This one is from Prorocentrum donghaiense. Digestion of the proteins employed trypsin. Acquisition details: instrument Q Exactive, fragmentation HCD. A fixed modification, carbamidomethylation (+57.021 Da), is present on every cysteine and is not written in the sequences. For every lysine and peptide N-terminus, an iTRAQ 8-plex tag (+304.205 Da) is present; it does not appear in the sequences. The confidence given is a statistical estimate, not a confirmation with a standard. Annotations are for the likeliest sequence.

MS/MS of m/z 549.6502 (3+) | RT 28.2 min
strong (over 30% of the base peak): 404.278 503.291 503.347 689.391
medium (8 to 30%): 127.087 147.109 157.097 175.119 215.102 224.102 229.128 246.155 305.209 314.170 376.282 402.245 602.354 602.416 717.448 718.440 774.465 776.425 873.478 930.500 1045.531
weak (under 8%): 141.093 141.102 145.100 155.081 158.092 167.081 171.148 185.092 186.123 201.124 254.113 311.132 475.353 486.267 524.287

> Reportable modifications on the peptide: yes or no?
No.

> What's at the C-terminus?
Arginine, R.

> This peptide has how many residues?
Number of residues: 14.

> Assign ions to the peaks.
| m/z | ion |
|---|---|
| 175.119 | y1 +R |
| 246.155 | y2 +A |
| 402.245 | y4 +GV |
| 503.291 | y5 +T |
| 602.354 | y6 +V |
| 689.391 | y7 +S |
| 776.425 | y8 +S |
| 873.478 | y9 +P |
| 930.500 | y10 +G |
| 1045.531 | y11 +D |
| 404.278 | b1 +V |
| 503.347 | b2 +V |
| 602.416 | b3 +V |
| 717.448 | b4 +D |
| 774.465 | b5 +G |
| 158.092 | y1-NH3 |
| 229.128 | y2-NH3 |
| 486.267 | y5-NH3 |
| 376.282 | a1 |
| 475.353 | a2 |
| 127.087 | internal GP-CO |
| 155.081 | internal GP |
| 157.097 | internal GV |
| 167.081 | internal PS-H2O |
| 185.092 | internal PS |
| 201.124 | internal VT |
| 215.102 | internal VD |
| 314.170 | internal VVD |

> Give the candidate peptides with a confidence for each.
VVVDGPSSVTGVAR
ID confidence: very high

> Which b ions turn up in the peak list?
b1, b2, b3, b4 and b5.

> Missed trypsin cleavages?
None were missed.